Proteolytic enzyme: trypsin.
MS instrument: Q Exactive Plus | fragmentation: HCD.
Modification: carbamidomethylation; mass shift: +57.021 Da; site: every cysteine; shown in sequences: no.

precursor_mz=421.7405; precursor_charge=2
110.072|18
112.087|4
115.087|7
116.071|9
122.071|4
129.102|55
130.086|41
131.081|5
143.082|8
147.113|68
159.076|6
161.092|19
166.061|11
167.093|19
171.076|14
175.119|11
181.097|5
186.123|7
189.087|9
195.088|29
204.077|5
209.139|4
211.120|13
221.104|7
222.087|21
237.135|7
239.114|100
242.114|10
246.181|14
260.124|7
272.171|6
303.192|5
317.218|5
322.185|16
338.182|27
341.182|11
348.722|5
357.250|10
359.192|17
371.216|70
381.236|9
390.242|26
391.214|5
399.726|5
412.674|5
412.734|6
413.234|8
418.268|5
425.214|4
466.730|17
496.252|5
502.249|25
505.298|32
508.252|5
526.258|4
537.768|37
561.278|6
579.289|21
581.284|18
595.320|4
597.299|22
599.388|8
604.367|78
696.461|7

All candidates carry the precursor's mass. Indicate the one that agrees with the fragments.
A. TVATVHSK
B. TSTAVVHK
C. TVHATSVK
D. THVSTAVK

THVSTAVK, candidate D.

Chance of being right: 99%
Annotation: 147.113 = y1; 246.181 = y2; 317.218 = y3; 418.268 = y4; 505.298 = y5; 604.367 = y6; 371.216 = y7 2+; 239.114 = b2; 338.182 = b3; 425.214 = b4; 526.258 = b5; 597.299 = b6; 129.102 = y1-H2O; 130.086 = y1-NH3; 221.104 = b2-H2O; 508.252 = b5-H2O; 579.289 = b6-H2O; 211.120 = a2; 412.734 = prec-H2O 2+; 161.092 = ST-CO internal; 171.076 = ST-H2O internal; 189.087 = ST internal; 209.139 = HV-CO internal; 237.135 = HV internal; 242.114 = STA-H2O internal; 260.124 = STA internal; 359.192 = VSTA internal; 110.072 = Imm-H